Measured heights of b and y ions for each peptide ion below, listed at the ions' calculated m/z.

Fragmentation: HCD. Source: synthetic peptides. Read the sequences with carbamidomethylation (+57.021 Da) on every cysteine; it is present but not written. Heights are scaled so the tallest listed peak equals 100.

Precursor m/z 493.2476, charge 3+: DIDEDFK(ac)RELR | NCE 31
625.312;100 <y9^2+>
567.799;22 <y8^2+>
445.764;16 <y6^2+>
288.203;9 <y2>
503.277;9 <y7^2+>
229.118;6 <b2>
175.119;5 <y1>
681.854;1 <y10^2+>

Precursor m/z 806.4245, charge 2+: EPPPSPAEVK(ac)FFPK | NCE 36
244.166;100 <y2>
693.377;53 <y12^2+>
1104.609;50 <y9>
1288.694;38 <y11>
552.808;29 <y9^2+>
1385.746;29 <y12>
147.113;24 <y1>
391.234;21 <y3>
708.408;21 <y5>
807.476;18 <y6>
227.103;17 <b2>
936.519;16 <y7>
1191.641;16 <y10>
538.302;14 <y4>
1007.556;13 <y8>
324.155;9 <b3>

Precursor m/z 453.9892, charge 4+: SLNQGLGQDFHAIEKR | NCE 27
600.810;100 <y10^2+>
685.862;27 <y12^2+>
500.246;20 <b5>
508.270;19 <y8^2+>
450.756;15 <y7^2+>
201.123;14 <b2>
572.299;13 <y9^2+>
657.352;11 <y11^2+>
303.214;8 <y2>
432.257;8 <y3>
538.278;8 <y14^3+>
616.378;8 <y5>
175.119;7 <y1>
377.222;7 <y6^2+>
400.876;6 <y10^3+>
443.225;4 <b4>
545.341;3 <y4>
753.437;3 <y6>
438.570;2 <y11^3+>
900.505;2 <y7>
315.166;1 <b3>
1015.532;1 <y8>

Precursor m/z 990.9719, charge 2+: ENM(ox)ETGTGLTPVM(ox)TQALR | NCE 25
931.503;100 <y8>
1032.551;45 <y9>
1202.656;27 <y11>
1360.725;18 <y13>
1050.441;12 <b10>
735.382;10 <y6>
1461.773;10 <y14>
175.119;9 <y1>
949.393;9 <b9>
1145.635;9 <y10>
391.128;8 <b3>
588.346;8 <y5>
1303.704;8 <y12>
359.240;7 <y3>
520.171;6 <b4>
621.218;6 <b5>
779.288;6 <b7>
288.203;5 <y2>
487.299;4 <y4>
836.309;4 <b8>
1590.816;4 <y15>
678.240;3 <b6>
869.429;3 <y16^2+>
244.093;2 <b2>
834.450;2 <y7>
731.390;1 <y14^2+>

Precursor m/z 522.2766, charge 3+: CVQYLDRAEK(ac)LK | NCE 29
653.362;100 <y10^2+>
589.332;38 <y9^2+>
702.896;17 <y11^2+>
260.106;11 <b2>
507.801;9 <y8^2+>
147.113;6 <y1>
451.259;5 <y7^2+>
260.197;3 <y2>
388.165;3 <b3>
393.745;3 <y6^2+>
430.302;2 <y3>
786.483;2 <y6>

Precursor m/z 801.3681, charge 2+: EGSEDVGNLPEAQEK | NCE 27
701.346;100 <y6>
985.495;91 <y9>
814.430;20 <y7>
475.251;19 <y4>
928.473;18 <y8>
1199.590;18 <y11>
1084.563;13 <y10>
276.155;11 <y2>
518.173;11 <b5>
901.390;10 <b9>
617.241;9 <b6>
404.214;6 <y3>

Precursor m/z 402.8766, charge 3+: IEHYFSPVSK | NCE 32
234.145;100 <y2>
430.266;59 <y4>
380.193;46 <b3>
215.637;34 <y4^2+>
333.213;25 <y3>
147.113;22 <y1>
517.298;20 <y5>
543.256;12 <b4>
827.430;12 <y7>
664.366;8 <y6>
482.748;7 <y8^2+>
690.325;5 <b5>
777.357;4 <b6>
243.134;2 <b2>
259.153;2 <y5^2+>
389.182;2 <b6^2+>
547.269;2 <y9^2+>
437.708;1 <b7^2+>

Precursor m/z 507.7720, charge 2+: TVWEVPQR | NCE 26
814.421;100 <y6>
400.230;33 <y3>
407.714;32 <y6^2+>
628.341;31 <y5>
499.299;28 <y4>
201.123;25 <b2>
516.245;6 <b4>
387.203;4 <b3>
175.119;2 <y1>
615.314;1 <b5>

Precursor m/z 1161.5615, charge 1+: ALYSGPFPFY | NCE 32
426.202;100 <y3>
329.150;12 <y2>
573.271;11 <y4>
670.324;11 <y5>
736.366;7 <b7>
727.345;6 <y6>
348.192;5 <b3>
492.245;4 <b5>
185.128;3 <b2>
435.224;3 <b4>
589.298;3 <b6>
814.377;3 <y7>
980.488;2 <b9>
833.419;1 <b8>
977.440;1 <y8>

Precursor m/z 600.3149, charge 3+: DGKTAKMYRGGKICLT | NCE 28
599.807;100 <y10^2+>
749.897;82 <y13^2+>
699.373;26 <y12^2+>
703.882;20 <b13^2+>
663.855;15 <y11^2+>
783.898;15 <b14^2+>
647.340;11 <b12^2+>
120.066;9 <y1>
233.150;9 <y2>
301.151;9 <b3>
402.198;9 <b4>
526.271;7 <b9^2+>
393.180;6 <y3>
840.440;6 <b15^2+>
473.235;3 <b5>
534.287;3 <y9^2+>
173.056;1 <b2>

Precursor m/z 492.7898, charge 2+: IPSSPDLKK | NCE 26
436.248;100 <y8^2+>
774.436;21 <y7>
871.488;17 <y8>
211.144;6 <b2>
687.404;5 <y6>
388.292;4 <y3>
600.372;4 <y5>
147.113;3 <y1>
597.288;3 <b6>
838.467;2 <b8>
385.208;1 <b4>
387.721;1 <y7^2+>

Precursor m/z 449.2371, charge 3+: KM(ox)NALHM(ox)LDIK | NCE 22
543.757;100 <b9^2+>
260.197;68 <y2>
147.113;9 <y1>
356.184;5 <b6^2+>
429.702;5 <b7^2+>
609.305;5 <y10^2+>
600.299;4 <b10^2+>
386.705;3 <y6^2+>
443.247;3 <y7^2+>
574.302;3 <b5>
635.343;3 <y5>
461.218;2 <b4>
486.244;2 <b8^2+>
488.308;1 <y4>
711.361;1 <b6>
772.402;1 <y6>

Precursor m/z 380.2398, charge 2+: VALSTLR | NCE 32
589.367;100 <y5>
660.404;66 <y6>
476.283;60 <y4>
171.113;33 <b2>
175.119;21 <y1>
389.251;10 <y3>
288.203;5 <y2>
284.197;1 <b3>